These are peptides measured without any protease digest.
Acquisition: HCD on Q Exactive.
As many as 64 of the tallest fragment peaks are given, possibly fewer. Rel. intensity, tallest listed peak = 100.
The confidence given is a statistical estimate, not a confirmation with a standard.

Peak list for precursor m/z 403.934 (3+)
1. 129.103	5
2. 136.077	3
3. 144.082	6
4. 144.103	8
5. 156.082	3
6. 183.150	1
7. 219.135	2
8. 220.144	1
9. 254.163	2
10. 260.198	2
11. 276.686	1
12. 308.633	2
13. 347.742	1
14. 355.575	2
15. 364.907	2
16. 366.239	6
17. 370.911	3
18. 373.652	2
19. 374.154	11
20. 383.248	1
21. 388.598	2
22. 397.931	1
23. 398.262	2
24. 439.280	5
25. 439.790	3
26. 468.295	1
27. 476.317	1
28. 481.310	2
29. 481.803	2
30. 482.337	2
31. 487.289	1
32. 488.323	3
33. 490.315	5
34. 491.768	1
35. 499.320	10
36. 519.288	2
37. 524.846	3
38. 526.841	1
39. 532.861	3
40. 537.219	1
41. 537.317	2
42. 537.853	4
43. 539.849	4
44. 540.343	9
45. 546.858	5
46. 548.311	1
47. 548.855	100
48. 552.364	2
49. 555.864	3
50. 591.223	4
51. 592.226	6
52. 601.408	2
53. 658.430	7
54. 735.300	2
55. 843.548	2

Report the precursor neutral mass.
1208.780 Da, the result of (m/z minus 1.00728) times 3.

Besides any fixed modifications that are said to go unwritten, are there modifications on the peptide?
No reportable modification.

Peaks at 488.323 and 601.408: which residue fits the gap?
The gap equals 113.085 and corresponds to leucine or isoleucine (L/I), which has a residue mass of 113.084.

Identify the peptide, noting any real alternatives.
LPRGKGIRLTV [99%]

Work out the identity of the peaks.
m/z 183.15: a_2
m/z 219.14: y_2
m/z 254.16: internal-PR
m/z 276.69: b_5++
m/z 366.24: y_10+++
m/z 397.93: precursor-H2O+++
m/z 398.26: precursor-NH3+++
m/z 439.28: internal-PRGK
m/z 439.79: b_8++
m/z 488.32: y_4
m/z 537.85: b_10-H2O++
m/z 539.85: y_10-H2O++
m/z 540.34: y_10-NH3++
m/z 546.86: b_10++
m/z 548.86: y_10++
m/z 552.36: b_5
m/z 601.41: y_5
m/z 658.43: y_6
m/z 843.55: y_8